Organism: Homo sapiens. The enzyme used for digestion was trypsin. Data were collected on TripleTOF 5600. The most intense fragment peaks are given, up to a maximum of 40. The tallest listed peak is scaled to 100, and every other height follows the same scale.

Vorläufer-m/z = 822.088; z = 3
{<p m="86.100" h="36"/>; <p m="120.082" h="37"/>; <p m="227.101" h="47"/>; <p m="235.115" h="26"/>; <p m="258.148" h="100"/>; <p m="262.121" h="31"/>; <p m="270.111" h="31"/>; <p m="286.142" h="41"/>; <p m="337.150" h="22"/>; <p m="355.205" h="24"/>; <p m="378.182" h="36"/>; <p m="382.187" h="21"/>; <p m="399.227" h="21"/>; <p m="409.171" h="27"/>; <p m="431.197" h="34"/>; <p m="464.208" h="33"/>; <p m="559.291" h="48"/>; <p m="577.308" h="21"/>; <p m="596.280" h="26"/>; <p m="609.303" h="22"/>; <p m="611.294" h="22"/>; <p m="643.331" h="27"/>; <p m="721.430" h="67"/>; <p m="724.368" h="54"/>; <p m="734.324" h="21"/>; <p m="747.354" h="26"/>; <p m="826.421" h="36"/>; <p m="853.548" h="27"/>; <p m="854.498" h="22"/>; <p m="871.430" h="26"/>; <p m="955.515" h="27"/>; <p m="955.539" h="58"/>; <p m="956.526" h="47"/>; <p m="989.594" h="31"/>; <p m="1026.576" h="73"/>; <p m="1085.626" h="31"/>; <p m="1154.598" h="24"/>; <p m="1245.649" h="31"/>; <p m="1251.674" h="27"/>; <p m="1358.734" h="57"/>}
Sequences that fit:
- FTFSQIFGPEVGQASFFNLTVK (confidence 90%)
Chemical formula: C118H170N26O32; Explained intensity: 29%; Backbone bonds with an ion: 7 of 21; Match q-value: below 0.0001; Source protein: Kinesin-like protein KIF20A (KIF20A, O95235); Precursor neutral mass: 2463.242 Da; Order not fixed by the main ion series: F1-Q5, G8-G12, S15-F16, F17-K22
Annotated peaks: 120.08: Imm-F, 286.14: int EVG, 378.18: b3-H2O, 611.29: b5, 721.43: y6, 724.37: b6, 871.43: b7, 955.52: y8, 1026.58: y9, 1154.60: y10